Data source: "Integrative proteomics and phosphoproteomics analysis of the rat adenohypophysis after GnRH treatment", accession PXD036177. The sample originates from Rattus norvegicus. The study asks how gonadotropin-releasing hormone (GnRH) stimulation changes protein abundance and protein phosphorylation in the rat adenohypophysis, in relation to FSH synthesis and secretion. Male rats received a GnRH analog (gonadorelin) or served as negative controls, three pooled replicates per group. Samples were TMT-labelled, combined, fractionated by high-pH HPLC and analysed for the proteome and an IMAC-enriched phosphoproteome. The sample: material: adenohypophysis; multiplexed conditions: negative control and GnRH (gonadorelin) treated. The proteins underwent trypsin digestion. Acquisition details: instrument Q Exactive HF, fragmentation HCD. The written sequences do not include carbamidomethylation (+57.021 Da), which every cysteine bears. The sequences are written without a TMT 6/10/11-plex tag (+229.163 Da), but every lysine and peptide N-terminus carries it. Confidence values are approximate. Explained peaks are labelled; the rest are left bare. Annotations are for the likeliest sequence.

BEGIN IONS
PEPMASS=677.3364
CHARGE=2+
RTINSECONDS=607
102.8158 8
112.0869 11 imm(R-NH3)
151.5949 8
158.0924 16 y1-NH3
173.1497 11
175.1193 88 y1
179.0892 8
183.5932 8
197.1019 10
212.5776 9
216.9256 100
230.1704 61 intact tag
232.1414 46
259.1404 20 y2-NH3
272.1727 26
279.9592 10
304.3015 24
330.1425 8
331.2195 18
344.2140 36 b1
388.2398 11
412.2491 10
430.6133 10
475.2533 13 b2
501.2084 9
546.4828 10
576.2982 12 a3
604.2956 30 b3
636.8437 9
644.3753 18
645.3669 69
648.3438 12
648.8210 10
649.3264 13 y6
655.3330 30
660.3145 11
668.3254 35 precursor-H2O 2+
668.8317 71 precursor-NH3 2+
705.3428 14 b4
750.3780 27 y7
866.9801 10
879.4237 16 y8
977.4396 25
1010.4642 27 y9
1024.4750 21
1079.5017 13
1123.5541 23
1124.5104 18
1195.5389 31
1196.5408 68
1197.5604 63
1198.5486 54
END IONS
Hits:
- NMETSQGTTR - 0.99
Elemental formula: C50[13C]4H93N16[15N]O21S; Mass error: +1.9 ppm; Backbone bonds with an ion: 5 of 9